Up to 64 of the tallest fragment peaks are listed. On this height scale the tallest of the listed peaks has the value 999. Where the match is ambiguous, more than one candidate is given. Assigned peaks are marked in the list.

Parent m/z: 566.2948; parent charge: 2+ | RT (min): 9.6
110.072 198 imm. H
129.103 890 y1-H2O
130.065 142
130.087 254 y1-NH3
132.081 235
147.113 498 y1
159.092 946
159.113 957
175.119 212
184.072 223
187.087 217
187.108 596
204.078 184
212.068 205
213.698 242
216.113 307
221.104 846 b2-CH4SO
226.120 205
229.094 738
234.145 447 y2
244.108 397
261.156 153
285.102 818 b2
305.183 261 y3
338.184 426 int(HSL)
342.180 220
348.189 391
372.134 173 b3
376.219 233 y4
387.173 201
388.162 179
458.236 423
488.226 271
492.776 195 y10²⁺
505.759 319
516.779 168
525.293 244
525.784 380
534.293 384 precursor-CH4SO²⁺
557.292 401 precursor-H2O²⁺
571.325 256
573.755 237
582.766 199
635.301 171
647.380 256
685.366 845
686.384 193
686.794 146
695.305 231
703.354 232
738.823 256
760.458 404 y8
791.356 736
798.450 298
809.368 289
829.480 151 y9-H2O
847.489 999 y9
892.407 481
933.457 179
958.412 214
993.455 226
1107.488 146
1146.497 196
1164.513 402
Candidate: M[Oxidation]HSLATVAASK - 0.99
Chemical formula: C47H82N14O16S
Share of listed intensity explained: 34%
Backbone bonds with an ion: 7 of 10
Species: Danio rerio
Neutral mass: 1130.575 Da

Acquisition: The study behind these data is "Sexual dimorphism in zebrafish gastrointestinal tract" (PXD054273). organism=Danio rerio. The sample: material: gastrointestinal tract. Digestion: trypsin. Fragment spectra were generated by HCD and measured on Q Exactive HF.